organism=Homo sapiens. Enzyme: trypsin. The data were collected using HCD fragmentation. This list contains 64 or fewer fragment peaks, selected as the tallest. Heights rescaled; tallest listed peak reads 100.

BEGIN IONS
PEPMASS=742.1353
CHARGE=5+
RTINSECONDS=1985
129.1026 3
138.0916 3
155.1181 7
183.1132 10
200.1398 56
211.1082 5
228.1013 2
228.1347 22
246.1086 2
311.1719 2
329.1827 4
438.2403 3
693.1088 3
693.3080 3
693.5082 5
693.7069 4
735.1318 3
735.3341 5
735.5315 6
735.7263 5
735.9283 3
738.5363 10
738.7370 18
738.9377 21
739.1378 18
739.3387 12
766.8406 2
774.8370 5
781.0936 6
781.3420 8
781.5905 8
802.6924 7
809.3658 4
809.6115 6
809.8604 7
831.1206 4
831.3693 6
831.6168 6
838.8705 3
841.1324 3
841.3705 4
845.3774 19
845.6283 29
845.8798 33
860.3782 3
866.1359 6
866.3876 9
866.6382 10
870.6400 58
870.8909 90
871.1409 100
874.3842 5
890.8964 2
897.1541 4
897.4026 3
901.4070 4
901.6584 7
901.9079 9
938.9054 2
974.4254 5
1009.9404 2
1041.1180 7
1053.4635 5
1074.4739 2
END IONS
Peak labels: y1-H2O 129.1026, y2 2+ 138.0916, a2 200.1398, b2-NH3 211.1082, b2 228.1347, internal TGS 246.1086, b3-H2O 311.1719, b3 329.1827, y3 438.2403, p-H2O 5+ 738.5363, p-NH3 5+ 738.7370, p-NH3 5+ iso1 738.9377, p-NH3 5+ iso2 739.1378, b24 3+ 739.3387, y12 2+ 774.8370, y21 3+ 802.6924, y13 2+ 838.8705, y6-H2O 841.3705, y14 2+ 874.3842, y15 2+ 938.9054, y16 2+ 974.4254, y17 2+ 1009.9404, y29 3+ 1041.1180, y18 2+ 1053.4635
Hits:
  NLTGSLGGGEDKGDGDKSAAEAQGMSREEYEEYQK [90%]
Modified residues: none | Intensity explained: 31% | Species: Homo sapiens